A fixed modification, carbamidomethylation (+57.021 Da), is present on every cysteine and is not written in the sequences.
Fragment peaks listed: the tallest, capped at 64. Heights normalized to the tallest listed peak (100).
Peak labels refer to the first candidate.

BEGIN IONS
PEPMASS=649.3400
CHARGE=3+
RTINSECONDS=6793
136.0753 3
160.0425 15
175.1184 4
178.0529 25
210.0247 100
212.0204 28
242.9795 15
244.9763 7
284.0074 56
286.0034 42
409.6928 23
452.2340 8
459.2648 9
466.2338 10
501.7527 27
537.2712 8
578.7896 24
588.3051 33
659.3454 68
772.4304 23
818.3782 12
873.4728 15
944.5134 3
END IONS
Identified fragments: 175.12 y(1) +R, 459.26 y(4) +QGV, 588.31 y(5) +E, 659.35 y(6) +A, 772.43 y(7) +L, 873.47 y(8) +T, 944.51 y(9) +A, 818.38 b(7), 409.69 b(7)(2+), 466.23 b(8)(2+) +I, 501.75 b(9)(2+) +A, 537.27 b(10)(2+) +A, 578.79 b(11)-H2O(2+)
Best hit: VLTHHDDIAATLAEQGVR - 99%
Modified residues: none | Molecular formula: C83H136N26O28 | Monoisotopic mass: 1945.0017 Da | Mass error: -1.8 ppm | Matched intensity: 46% | Taxon: Pseudomonas putida

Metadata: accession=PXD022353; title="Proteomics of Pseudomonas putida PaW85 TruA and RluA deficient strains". The specimen is from Pseudomonas putida KT2440. Conditions of this sample: strain: PaW85 (KT2440 isogenic); material: whole cells; genotype: wild type; medium: M9 glucose + casamino acids; time: mid-log phase. The proteins were cleaved with trypsin. Instrument for these spectra: LTQ Orbitrap XL.